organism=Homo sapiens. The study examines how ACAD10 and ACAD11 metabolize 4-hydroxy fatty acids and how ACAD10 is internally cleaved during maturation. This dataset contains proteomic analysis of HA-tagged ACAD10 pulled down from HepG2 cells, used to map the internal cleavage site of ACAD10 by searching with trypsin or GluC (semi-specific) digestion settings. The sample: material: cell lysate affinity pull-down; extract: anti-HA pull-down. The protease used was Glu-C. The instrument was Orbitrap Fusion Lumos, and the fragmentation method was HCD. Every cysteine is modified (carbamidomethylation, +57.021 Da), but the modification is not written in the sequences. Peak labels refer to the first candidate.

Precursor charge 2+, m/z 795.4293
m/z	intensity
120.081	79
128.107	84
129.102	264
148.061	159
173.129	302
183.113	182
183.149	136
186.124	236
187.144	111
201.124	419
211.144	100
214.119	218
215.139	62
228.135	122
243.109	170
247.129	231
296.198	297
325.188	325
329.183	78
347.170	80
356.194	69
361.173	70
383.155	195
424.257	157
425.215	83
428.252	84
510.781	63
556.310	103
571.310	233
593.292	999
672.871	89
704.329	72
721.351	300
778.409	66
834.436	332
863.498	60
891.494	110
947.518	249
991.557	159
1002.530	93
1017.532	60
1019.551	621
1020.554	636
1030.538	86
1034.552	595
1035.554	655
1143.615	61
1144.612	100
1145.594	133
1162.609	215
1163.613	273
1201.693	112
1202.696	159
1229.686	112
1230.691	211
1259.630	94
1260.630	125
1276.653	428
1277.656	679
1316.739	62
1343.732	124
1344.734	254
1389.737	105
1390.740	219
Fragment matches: no assignments
Top hit: unidentified